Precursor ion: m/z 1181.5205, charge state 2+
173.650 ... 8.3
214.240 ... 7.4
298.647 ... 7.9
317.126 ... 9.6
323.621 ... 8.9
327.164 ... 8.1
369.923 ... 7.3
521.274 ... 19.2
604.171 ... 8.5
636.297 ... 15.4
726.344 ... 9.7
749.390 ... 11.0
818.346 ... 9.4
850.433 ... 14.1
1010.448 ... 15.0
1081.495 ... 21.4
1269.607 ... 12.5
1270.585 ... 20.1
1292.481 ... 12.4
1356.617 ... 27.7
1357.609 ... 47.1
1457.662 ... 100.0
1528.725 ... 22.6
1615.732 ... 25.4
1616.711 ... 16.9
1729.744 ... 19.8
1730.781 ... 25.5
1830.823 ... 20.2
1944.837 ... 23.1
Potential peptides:
1. VGC[Carbamidomethyl]TNTNSATSSTAC[Carbamidomethyl]TLDC[Carbamidomethyl]TLK (confidence 99%)
Elemental formula: C91H156N28O39S3 | Precursor mass error: +0.8 ppm
Assignments: 317.13 b3, 521.27 y4, 636.30 y5, 749.39 y6, 850.43 y7, 1010.45 y8, 1081.50 y9, 1356.62 y12, 1457.66 y13, 1528.73 y14, 1615.73 y15, 1729.74 y16, 1830.82 y17, 1944.84 y18

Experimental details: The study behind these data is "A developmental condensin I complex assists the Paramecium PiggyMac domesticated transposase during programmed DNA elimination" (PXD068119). The sample comes from Paramecium tetraurelia. Proximity-labelled proteins separated in gel; plugs destained, reduced (DTT), alkylated (IAA), trypsin digested, ZipTip desalted; nano-LC C18 98-min gradient on Q Exactive Plus, positive mode, Top20 HCD DDA. The proteins were cleaved with trypsin.